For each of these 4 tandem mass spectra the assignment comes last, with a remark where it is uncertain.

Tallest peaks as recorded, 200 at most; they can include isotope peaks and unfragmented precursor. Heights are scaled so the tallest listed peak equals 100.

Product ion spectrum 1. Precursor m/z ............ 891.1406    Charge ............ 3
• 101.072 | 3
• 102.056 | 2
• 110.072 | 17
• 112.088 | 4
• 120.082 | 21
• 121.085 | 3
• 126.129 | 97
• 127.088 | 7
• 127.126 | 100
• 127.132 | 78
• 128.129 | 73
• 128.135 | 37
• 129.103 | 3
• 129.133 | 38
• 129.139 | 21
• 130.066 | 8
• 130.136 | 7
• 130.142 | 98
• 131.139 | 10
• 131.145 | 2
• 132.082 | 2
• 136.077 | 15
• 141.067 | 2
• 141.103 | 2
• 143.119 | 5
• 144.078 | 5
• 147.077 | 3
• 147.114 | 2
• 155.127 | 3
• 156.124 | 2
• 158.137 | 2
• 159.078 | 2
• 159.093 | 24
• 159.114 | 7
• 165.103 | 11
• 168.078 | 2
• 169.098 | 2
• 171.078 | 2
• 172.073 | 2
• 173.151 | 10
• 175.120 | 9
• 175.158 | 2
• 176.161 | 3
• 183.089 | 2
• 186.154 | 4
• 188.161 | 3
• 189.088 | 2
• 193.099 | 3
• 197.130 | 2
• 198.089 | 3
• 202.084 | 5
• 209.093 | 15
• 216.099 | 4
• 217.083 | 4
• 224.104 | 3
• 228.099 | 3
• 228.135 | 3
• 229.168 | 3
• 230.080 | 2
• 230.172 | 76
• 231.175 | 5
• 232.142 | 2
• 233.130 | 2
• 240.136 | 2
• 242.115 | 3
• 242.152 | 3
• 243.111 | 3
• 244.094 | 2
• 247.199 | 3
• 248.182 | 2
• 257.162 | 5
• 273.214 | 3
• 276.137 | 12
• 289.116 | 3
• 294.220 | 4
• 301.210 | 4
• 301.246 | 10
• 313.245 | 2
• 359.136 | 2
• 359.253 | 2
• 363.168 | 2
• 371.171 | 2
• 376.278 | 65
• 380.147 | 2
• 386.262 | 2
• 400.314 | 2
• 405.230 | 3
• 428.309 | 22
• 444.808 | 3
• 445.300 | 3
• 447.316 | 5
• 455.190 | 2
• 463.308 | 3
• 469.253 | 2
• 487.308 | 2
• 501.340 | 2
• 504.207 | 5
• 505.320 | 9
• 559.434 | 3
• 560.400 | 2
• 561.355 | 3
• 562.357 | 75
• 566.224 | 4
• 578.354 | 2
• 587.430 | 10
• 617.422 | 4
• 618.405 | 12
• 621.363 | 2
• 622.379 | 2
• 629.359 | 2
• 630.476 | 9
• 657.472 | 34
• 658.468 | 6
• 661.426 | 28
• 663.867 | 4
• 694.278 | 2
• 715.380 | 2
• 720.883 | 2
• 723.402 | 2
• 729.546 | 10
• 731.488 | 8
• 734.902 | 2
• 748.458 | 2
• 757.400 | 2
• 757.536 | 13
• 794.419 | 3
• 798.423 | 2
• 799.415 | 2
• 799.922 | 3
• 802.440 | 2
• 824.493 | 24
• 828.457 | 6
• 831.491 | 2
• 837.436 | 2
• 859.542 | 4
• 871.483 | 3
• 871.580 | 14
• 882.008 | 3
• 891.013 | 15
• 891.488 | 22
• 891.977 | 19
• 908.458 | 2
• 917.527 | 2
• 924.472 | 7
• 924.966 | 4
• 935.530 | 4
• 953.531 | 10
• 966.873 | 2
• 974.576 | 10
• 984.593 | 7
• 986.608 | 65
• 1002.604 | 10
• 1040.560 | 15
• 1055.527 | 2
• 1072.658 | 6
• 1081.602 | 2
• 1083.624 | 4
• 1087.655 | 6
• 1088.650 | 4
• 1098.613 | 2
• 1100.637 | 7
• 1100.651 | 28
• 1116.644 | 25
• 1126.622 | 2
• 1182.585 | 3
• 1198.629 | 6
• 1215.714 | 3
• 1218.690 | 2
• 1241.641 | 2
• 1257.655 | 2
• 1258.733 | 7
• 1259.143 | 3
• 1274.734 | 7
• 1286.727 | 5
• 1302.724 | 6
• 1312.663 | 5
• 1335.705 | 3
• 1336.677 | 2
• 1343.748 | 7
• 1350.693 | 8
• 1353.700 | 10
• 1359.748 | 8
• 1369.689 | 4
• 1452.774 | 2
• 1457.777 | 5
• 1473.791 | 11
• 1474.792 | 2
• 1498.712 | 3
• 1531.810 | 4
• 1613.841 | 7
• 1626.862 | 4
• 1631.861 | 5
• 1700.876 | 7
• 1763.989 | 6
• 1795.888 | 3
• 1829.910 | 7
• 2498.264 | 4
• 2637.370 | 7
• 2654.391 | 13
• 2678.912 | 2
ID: [+229.1629]-K[+229.1629]AVNDNW[+15.9949]GNGTSEYVWK[+229.1629] [0.75]
Peak labels: y_1 at 376.278, y_2 at 562.357, y_3 at 661.426, y_4 at 824.493, y_5 at 953.531, y_6 at 1040.560, y_8 at 1198.629, y_10 at 1369.689, b_1 at 587.430, b_1(2+) at 294.220, b_3 at 757.536, b_4 at 871.580, b_5 at 986.608, b_6 at 1100.651, b_7 at 1302.724, b_8 at 1359.748, b_9 at 1473.791, b_11 at 1631.861, b_13(2+) at 924.472, y_1-NH3 at 359.253, y_5-H2O at 935.530, b_6-NH3 at 1083.624, b_10-NH3(2+) at 757.400, b_11-H2O at 1613.841, b_12-H2O at 1700.876, b_13-H2O at 1829.910, a_1 at 559.434, a_2 at 630.476, a_3 at 729.546, a_6 at 1072.658, a_7 at 1274.734, int. GT-H2O at 141.067, int. GN-CO at 144.078, int. GT at 159.078, int. TS-H2O at 171.078, int. GN at 172.073, int. TS at 189.088, int. ND-CO at 202.084, int. SE at 217.083, int. ND at 230.080, int. SEY at 380.147, imm E at 102.056, imm Y at 136.077, imm W at 159.093, tag ion at 230.172, reporter at 126.129, reporter at 127.126, reporter at 127.132, reporter at 128.129, reporter at 128.135, reporter at 129.133, reporter at 129.139, reporter at 130.136, reporter at 130.142, reporter at 131.139, reporter at 131.145, tag ion iso1 at 231.175, b_13(2+) iso1 at 924.966, b_9 iso1 at 1474.792

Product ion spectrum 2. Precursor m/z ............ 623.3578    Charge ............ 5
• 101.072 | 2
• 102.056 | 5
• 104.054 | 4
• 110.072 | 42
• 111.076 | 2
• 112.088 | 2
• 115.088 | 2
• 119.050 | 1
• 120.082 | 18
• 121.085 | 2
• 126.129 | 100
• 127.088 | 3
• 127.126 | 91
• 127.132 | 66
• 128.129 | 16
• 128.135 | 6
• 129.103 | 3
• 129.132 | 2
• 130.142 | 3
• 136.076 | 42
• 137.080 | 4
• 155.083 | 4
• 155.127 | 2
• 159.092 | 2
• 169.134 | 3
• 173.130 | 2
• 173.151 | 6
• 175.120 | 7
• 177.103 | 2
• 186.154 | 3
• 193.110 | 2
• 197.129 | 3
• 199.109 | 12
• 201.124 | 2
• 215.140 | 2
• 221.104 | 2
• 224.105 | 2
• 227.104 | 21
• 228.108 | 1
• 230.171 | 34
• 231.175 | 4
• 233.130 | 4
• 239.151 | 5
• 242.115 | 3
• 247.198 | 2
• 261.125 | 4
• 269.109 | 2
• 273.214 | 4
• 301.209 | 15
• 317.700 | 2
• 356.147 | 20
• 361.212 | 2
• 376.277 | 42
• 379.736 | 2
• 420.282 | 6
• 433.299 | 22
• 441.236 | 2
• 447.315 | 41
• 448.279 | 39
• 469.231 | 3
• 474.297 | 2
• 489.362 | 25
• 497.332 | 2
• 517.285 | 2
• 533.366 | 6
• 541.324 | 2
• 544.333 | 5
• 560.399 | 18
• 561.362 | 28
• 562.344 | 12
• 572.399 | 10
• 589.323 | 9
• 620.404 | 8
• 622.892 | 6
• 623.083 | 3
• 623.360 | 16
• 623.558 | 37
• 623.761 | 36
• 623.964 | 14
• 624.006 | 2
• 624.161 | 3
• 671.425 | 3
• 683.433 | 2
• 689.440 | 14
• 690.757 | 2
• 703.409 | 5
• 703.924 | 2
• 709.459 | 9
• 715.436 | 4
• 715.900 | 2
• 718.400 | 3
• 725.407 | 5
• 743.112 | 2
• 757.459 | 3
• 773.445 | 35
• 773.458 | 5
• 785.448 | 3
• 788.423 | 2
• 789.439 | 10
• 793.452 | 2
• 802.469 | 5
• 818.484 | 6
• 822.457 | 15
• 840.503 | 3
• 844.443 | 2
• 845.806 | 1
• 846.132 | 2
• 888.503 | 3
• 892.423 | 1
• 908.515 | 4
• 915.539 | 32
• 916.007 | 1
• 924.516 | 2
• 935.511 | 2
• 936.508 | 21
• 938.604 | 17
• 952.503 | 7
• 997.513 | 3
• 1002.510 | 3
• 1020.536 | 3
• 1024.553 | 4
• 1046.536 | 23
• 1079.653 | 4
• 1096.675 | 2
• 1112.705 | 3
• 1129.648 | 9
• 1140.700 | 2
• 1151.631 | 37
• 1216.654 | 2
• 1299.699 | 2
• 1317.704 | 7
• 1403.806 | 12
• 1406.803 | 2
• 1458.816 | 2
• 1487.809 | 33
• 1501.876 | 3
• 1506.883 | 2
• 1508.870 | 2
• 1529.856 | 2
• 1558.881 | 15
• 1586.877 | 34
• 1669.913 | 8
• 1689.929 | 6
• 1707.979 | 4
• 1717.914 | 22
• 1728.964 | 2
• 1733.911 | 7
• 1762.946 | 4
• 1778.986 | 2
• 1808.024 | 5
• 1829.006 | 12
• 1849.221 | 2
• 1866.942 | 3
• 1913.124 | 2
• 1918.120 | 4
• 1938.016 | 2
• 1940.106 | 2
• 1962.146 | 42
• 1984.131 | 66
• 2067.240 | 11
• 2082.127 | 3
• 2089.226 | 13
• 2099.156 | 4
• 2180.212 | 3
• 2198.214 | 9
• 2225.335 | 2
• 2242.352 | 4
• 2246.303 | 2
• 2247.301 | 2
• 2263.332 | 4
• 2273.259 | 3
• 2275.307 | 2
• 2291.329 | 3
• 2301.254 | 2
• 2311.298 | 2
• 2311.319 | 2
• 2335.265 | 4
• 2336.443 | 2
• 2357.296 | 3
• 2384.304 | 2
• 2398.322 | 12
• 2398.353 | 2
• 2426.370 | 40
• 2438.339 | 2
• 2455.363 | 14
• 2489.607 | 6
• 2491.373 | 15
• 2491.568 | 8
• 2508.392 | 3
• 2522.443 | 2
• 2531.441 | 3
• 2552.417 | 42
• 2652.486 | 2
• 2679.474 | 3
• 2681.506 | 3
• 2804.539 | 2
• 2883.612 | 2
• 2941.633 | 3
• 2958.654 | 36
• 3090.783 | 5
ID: [+229.1629]-AFLPGSLVDVRPIK[+229.1629]DTTPYEGK[+229.1629] with a sodium ion in place of a proton (+21.982 Da) (unlocalised) [0.90]
Peak labels: y_1 at 376.277, y_2 at 433.299, y_3 at 562.344, y_4 at 725.407, y_5 at 822.457, y_7 at 1024.553, y_11 at 1728.964, y_13 at 1984.131, y_14 at 2099.156, y_15 at 2198.214, y_16 at 2311.319, y_17 at 2398.322, y_18 at 2455.363, y_19 at 2552.417, y_21(2+) at 1406.803, b_1 at 301.209, b_2 at 448.279, b_3 at 561.362, b_5 at 715.436, b_6 at 802.469, b_9 at 1129.648, b_15 at 2089.226, b_17 at 2291.329, y_3-H2O at 544.333, y_14-NH3 at 2082.127, y_15-H2O at 2180.212, y_18-NH3 at 2438.339, a_1 at 273.214, a_2 at 420.282, a_3 at 533.366, a_17 at 2263.332, p(5+) at 623.360, int. PGS-H2O at 224.105, int. PGS at 242.115, imm E at 102.056, imm R-NH3 at 112.088, imm F at 120.082, imm Y at 136.076, tag ion at 230.171, reporter at 126.129, reporter at 127.126, reporter at 127.132, reporter at 128.129, reporter at 128.135, reporter at 129.132, reporter at 130.142, imm F iso1 at 121.085, imm Y iso1 at 137.080, tag ion iso1 at 231.175, p(5+) iso1 at 623.558, p(5+) iso2 at 623.761, p(5+) iso3 at 623.964

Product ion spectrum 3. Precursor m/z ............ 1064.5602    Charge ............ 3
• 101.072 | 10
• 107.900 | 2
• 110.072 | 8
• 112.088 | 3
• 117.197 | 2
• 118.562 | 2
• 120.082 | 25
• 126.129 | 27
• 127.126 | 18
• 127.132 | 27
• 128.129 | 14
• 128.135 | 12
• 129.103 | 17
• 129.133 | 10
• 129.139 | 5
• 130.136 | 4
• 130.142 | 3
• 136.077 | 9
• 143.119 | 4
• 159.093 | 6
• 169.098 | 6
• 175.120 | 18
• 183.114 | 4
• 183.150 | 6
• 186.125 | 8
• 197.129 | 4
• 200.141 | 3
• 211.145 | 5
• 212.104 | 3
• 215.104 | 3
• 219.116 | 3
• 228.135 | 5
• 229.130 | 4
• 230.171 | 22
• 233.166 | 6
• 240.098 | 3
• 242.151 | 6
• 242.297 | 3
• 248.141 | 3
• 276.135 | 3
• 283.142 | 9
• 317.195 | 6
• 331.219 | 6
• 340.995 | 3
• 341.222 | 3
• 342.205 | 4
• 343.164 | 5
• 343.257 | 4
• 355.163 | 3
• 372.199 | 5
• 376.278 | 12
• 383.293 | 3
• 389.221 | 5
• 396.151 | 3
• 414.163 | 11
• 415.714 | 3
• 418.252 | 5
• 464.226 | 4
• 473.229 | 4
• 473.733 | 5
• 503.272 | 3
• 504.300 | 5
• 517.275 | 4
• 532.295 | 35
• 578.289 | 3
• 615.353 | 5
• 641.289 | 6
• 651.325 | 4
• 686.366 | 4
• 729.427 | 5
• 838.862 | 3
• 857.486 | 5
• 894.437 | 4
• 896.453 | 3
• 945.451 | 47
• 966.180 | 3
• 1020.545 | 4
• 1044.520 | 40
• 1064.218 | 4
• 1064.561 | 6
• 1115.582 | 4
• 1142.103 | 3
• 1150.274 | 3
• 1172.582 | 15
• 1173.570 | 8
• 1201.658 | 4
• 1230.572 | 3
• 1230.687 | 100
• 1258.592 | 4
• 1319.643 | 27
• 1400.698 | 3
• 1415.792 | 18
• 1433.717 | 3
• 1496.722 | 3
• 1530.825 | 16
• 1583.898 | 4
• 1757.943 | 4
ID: [+229.1629]-TSNPGGSDVQFLQVDGK[+229.1629]PLYQLVAEA [0.80]
Peak labels: b_1 at 331.219, b_2 at 418.252, b_3 at 532.295, b_5 at 686.366, b_8 at 945.451, b_9 at 1044.520, b_10 at 1172.582, b_11 at 1319.643, a_3 at 504.300, int. PGG at 212.104, int. LQV at 341.222, int. DVQ at 343.164, int. QFL at 389.221, int. PGGSD at 414.163, int. QFLQ at 517.275, int. PLYQL at 615.353, imm Q at 101.072, imm F at 120.082, imm Y at 136.077, tag ion at 230.171, reporter at 126.129, reporter at 127.126, reporter at 127.132, reporter at 128.129, reporter at 128.135, reporter at 129.133, reporter at 129.139, reporter at 130.136, reporter at 130.142

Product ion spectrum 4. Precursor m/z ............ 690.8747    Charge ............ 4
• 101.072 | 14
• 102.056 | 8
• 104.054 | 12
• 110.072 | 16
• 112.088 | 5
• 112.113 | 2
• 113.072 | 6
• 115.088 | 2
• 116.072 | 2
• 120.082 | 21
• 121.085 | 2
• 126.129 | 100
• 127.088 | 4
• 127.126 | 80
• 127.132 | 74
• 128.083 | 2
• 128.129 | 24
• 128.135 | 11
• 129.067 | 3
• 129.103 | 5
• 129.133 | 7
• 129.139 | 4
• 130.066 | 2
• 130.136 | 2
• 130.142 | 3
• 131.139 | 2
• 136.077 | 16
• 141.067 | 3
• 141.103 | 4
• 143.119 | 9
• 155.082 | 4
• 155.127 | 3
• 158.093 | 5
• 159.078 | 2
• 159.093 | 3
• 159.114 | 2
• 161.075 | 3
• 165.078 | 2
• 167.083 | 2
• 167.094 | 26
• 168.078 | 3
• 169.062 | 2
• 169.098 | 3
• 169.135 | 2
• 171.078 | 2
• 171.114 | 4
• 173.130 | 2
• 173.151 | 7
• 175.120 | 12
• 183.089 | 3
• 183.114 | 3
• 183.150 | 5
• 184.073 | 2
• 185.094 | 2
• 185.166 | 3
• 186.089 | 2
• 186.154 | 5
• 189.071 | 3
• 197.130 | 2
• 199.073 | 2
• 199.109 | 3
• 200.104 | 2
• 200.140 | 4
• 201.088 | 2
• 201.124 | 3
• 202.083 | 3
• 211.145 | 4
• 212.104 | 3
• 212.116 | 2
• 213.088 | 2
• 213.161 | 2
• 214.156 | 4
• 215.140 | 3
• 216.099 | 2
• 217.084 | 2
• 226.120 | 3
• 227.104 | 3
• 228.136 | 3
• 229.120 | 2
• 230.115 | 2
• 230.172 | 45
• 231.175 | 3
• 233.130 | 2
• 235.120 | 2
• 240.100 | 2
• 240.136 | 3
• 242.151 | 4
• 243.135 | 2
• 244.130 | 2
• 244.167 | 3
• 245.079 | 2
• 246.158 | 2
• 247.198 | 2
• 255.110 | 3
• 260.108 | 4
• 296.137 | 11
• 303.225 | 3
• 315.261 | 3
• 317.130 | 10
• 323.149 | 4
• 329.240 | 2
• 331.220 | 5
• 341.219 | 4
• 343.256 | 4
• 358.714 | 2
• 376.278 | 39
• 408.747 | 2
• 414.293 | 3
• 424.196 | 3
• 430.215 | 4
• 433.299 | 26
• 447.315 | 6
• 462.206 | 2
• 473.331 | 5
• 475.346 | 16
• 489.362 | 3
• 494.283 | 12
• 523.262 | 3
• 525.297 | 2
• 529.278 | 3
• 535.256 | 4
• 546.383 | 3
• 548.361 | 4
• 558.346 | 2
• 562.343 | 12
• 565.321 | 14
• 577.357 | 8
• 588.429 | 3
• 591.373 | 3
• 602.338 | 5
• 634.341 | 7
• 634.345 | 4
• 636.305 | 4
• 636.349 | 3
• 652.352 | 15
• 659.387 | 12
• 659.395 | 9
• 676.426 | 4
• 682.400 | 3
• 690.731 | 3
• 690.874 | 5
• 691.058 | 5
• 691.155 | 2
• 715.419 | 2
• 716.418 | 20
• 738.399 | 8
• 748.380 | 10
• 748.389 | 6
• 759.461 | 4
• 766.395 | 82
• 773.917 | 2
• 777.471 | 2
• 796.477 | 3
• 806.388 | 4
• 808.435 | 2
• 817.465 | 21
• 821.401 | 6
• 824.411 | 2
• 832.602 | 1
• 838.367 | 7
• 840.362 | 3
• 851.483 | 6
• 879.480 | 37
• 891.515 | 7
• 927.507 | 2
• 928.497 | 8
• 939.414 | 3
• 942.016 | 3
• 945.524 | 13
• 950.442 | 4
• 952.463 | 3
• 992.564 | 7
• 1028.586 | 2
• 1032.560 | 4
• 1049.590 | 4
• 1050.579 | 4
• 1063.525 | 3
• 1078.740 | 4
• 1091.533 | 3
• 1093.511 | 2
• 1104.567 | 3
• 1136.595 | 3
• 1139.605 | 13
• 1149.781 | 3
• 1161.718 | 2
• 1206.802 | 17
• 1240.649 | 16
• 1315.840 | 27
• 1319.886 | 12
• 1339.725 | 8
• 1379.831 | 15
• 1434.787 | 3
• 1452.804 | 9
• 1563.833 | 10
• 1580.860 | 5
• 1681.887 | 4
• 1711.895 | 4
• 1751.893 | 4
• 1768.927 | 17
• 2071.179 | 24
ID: [+229.1629]-TYASNILGMQLVTH[+57.0215]QTGPEGK[+229.1629] [0.90]
Mods: a TMT 6/10/11-plex tag on the N-terminus, carbamidomethylation on H14 and a TMT 6/10/11-plex tag on K21 | Mass error: +0.5 ppm
Peak labels: y_1 at 376.278, y_2 at 433.299, y_3 at 562.343, y_4 at 659.395, y_5 at 716.418, y_5(2+) at 358.714, y_6 at 817.465, y_7 at 945.524, y_8 at 1139.605, y_9 at 1240.649, y_10 at 1339.725, y_11 at 1452.804, y_12 at 1580.860, y_13 at 1711.895, y_14 at 1768.927, b_1 at 331.220, b_2 at 494.283, b_3 at 565.321, b_4 at 652.352, b_5 at 766.395, b_6 at 879.480, b_7 at 992.564, b_8 at 1049.590, y_7-H2O at 927.507, y_7-NH3 at 928.497, y_11-H2O at 1434.787, y_12-NH3 at 1563.833, y_14-NH3 at 1751.893, b_4-H2O at 634.341, b_5-H2O at 748.380, b_8-NH3 at 1032.560, a_1 at 303.225, a_5 at 738.399, a_6 at 851.483, p(4+) at 690.874, int. GP-CO at 127.088, int. AS-H2O at 141.067, int. LG-CO at 143.119, int. GP at 155.082, int. AS at 159.078, int. GM-CO at 161.075, int. LG at 171.114, int. VT-CO at 173.130, int. VT-H2O at 183.114, int. SN-H2O at 184.073, int. LV-CO at 185.166, int. GM at 189.071, int. PE-CO at 199.109, int. NI-CO at 200.140, int. VT at 201.124, int. SN at 202.083, int. QT-H2O at 212.104, int. LV at 213.161, int. QL-CO at 214.156, int. PE at 227.104, int. NI at 228.136, int. QT at 230.115, int. QL at 242.151, int. MQ at 260.108, int. TH[+57.0215] at 296.137, int. GMQ at 317.130, int. H[+57.0215]Q at 323.149, int. NIL at 341.219, int. TH[+57.0215]Q at 424.196, int. LGMQ at 430.215, int. VTH[+57.0215]Q at 523.262, imm Q at 101.072, imm E at 102.056, imm M at 104.054, imm H at 110.072, imm Y at 136.077, tag ion at 230.172, reporter at 126.129, reporter at 127.126, reporter at 127.132, reporter at 128.129, reporter at 128.135, reporter at 129.133, reporter at 129.139, reporter at 130.136, reporter at 130.142, reporter at 131.139, tag ion iso1 at 231.175

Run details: Sample: Cupriavidus necator H16. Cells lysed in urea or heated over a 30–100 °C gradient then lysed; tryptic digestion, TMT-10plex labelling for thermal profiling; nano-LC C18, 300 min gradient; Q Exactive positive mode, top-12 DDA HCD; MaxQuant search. The peptides come from proteins digested with trypsin. The instrument was Q Exactive. Multiply charged fragments may be listed at their singly charged m/z, since the data were charge-deconvoluted.